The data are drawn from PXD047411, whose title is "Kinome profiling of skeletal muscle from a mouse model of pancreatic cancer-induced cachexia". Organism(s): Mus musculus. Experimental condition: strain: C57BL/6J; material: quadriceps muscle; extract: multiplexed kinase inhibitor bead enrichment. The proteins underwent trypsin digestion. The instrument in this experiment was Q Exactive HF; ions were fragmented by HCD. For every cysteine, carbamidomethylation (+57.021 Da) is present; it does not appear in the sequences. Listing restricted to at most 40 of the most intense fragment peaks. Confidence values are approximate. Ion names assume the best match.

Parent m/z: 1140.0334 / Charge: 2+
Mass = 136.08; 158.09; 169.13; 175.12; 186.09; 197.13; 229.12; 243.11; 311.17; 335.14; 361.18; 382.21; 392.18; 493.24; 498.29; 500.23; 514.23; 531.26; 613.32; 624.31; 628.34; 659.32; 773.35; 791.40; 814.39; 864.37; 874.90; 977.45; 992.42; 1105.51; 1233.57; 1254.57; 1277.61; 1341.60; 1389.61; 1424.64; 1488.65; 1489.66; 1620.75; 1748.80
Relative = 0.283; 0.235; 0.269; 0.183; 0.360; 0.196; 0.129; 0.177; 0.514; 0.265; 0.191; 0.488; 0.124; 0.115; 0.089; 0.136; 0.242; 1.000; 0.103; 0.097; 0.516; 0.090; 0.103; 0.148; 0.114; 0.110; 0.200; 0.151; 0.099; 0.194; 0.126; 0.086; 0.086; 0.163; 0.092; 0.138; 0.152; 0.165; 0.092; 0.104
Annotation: 335.14 y3; 531.26 y5; 659.32 y6; 498.29 b5; 613.32 b6; 814.39 b8; 977.45 b9; 1105.51 b10; 1233.57 b11; 1620.75 b15; 1748.80 b16; 514.23 y5-NH3; 1389.61 b13-H2O; 1489.66 b14-NH3; 311.17 int PVN; 382.21 int PVNA; 500.23 int PSTVD; 136.08 immonium Y
Possible sequences:
* IPSTVDSNYQQSSVNQPVNAM (99%)
Molecular formula: C95H151N27O36S | Theoretical neutral mass: 2278.0536 Da | Mass error: -0.6 ppm | Intensity explained: 52% | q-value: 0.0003 | Protein's organism: Mus musculus | Precursor neutral mass: 2278.052 Da | Termini: one end was not made by the enzyme | Residues whose order the peaks leave open: I1-V5, S7-N8, S12-N15, P17-V18, N19-M21